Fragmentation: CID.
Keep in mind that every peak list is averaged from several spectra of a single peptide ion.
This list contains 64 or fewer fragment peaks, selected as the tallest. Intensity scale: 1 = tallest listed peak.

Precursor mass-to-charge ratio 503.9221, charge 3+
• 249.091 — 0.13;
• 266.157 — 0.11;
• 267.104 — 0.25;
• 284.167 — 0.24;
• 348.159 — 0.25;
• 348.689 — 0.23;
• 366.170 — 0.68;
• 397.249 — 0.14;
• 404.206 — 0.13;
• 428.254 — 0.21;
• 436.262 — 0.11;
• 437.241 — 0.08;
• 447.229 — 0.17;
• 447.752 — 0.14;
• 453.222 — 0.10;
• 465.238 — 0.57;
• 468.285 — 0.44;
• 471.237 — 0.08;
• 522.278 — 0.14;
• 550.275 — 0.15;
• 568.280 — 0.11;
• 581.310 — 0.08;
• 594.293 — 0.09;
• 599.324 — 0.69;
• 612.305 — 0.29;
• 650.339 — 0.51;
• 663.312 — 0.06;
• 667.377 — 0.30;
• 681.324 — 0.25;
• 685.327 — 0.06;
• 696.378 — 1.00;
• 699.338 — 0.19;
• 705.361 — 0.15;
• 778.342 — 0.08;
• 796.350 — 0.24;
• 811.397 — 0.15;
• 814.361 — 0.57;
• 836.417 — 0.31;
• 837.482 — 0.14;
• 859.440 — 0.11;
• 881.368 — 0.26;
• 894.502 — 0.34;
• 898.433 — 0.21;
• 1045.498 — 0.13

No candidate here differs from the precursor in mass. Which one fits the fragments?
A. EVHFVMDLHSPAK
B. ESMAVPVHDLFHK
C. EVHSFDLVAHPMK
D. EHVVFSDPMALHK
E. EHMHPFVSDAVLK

The answer is D.

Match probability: 99%
Assigned peaks:
249.091 → b2-H2O
266.157 → y2-H2O
267.104 → b2
284.167 → y2
348.159 → b3-H2O
348.689 → y6²⁺
366.170 → b3
397.249 → y3
437.241 → a4
447.229 → b4-H2O
453.222 → int. MALH
465.238 → b4
468.285 → y4
550.275 → int. PMALH
594.293 → b5-H2O
599.324 → y5
612.305 → b5
681.324 → b6-H2O
696.378 → y6
699.338 → b6
796.350 → b7-H2O
811.397 → y7
814.361 → b7
898.433 → y8
1045.498 → y9